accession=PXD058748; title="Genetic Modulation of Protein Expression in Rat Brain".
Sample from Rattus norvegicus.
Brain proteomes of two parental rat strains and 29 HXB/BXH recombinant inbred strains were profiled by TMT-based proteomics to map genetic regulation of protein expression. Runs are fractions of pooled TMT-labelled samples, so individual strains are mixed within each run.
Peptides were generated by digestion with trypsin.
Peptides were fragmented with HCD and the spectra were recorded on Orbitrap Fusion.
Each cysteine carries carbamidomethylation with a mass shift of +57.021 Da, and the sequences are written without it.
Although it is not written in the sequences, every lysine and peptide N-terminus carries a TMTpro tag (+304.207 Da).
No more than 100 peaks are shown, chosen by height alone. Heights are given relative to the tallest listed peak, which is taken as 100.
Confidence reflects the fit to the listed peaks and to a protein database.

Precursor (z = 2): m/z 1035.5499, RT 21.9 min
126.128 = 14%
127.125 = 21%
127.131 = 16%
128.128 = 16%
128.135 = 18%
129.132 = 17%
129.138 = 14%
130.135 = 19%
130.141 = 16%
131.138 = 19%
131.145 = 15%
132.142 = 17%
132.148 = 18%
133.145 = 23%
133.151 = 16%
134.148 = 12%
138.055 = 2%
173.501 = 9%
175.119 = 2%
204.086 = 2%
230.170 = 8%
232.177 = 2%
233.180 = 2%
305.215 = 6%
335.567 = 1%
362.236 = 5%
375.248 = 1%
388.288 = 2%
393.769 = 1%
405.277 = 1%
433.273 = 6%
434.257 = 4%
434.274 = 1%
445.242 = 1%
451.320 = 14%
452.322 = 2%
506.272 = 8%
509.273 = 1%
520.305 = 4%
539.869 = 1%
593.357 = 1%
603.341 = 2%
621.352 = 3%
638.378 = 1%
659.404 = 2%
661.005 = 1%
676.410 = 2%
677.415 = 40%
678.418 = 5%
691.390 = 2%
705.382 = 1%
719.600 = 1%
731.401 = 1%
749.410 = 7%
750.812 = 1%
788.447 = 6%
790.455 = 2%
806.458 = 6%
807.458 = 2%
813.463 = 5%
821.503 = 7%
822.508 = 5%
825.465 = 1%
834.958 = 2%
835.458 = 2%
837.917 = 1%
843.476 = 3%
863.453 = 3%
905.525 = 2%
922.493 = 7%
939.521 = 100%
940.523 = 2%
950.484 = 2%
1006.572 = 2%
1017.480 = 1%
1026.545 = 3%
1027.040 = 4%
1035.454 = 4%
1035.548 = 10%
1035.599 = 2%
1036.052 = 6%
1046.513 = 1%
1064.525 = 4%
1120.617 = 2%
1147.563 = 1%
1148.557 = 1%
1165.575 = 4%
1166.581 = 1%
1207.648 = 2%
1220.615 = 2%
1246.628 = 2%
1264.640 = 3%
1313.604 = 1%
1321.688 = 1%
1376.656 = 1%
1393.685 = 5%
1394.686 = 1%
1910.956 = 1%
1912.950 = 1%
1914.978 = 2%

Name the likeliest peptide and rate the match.
GASTQNSNTVEPEK
Reliability: 99%

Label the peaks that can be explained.
126.13 is tag reporter, 127.13 is tag reporter, 127.13 is tag reporter, 128.13 is tag reporter, 128.14 is tag reporter, 129.13 is tag reporter, 129.14 is tag reporter, 130.14 is tag reporter, 130.14 is tag reporter, 131.14 is tag reporter, 131.15 is tag reporter, 132.14 is tag reporter, 132.15 is tag reporter, 133.15 is tag reporter, 133.15 is tag reporter, 134.15 is tag reporter, 305.22 is intact tag, 362.24 is b1, 405.28 is a2, 433.27 is b2, 434.27 is b2 iso1, 451.32 is y1, 452.32 is y1 iso1, 520.31 is b3, 593.36 is a4, 603.34 is b4-H2O, 621.35 is b4, 659.40 is y3-H2O, 677.42 is y3, 678.42 is y3 iso1, 731.40 is b5-H2O, 749.41 is b5, 788.45 is y4-H2O, 806.46 is y4, 807.46 is y4 iso1, 835.46 is a6, 863.45 is b6, 905.53 is y5, 922.49 is a7, 950.48 is b7, 1006.57 is y6, 1026.55 is precursor-H2O²⁺, 1027.04 is precursor-H2O²⁺ iso1, 1035.55 is precursor²⁺, 1036.05 is precursor²⁺ iso1, 1046.51 is b8-H2O, 1064.53 is b8, 1120.62 is y7, 1147.56 is b9-H2O, 1148.56 is b9-H2O iso1, 1165.58 is b9, 1166.58 is b9 iso1, 1207.65 is y8, 1246.63 is b10-H2O, 1264.64 is b10, 1321.69 is y9, 1376.66 is b11-NH3, 1393.69 is b11, 1394.69 is b11 iso1

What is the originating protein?
protein-tyrosine-phosphatase (Ptprt, A0ABK0M3K7), residues 749 to 762.

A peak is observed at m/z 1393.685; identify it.
The annotation at m/z 1393.685 is b11, which stands for the first 11 residues (GASTQNSNTVE), charge 1+.

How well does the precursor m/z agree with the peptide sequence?
The calculated m/z is 1035.5516, so the error is -1.6 ppm.

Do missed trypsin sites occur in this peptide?
The peptide contains none.